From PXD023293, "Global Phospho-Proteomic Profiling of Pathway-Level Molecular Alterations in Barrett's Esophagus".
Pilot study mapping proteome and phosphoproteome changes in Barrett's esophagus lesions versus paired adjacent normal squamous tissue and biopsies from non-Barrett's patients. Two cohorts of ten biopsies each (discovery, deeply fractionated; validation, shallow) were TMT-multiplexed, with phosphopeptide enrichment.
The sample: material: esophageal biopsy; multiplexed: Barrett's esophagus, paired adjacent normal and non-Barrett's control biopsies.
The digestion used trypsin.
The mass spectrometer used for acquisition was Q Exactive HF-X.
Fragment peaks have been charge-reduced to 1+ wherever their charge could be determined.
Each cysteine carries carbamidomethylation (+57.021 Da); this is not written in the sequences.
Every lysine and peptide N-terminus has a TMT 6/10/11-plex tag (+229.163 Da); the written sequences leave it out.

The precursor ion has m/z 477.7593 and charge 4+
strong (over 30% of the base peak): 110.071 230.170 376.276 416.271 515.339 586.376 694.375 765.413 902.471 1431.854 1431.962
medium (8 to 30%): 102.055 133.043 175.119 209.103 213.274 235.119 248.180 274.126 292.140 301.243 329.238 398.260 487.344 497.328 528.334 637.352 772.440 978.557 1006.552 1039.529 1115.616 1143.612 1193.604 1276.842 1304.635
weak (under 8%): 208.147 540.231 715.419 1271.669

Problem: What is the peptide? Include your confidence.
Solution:
#1 VSVAEGPHHAGCTK (99%)

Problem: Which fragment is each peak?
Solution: 416.27 -> b2, 515.34 -> b3, 376.28 -> y1, 586.38 -> b4, 902.47 -> y6, 110.07 -> imm(H), 230.17 -> intact tag, 765.41 -> y5, 694.38 -> y4, 329.24 -> b1, 487.34 -> a3, 102.06 -> imm(E), 1006.55 -> b8, 1193.60 -> y9, 398.26 -> b2-18, 497.33 -> b3-18, 1039.53 -> y7, 772.44 -> b6, 1115.62 -> a9, 235.12 -> internal-PH, 637.35 -> y3, 133.04 -> imm(C(cam)), 301.24 -> a1, 209.10 -> internal-HA, 1143.61 -> b9, 1304.64 -> y10-18, 978.56 -> a8, 292.14 -> internal-GPH, 715.42 -> b5, 1271.67 -> b11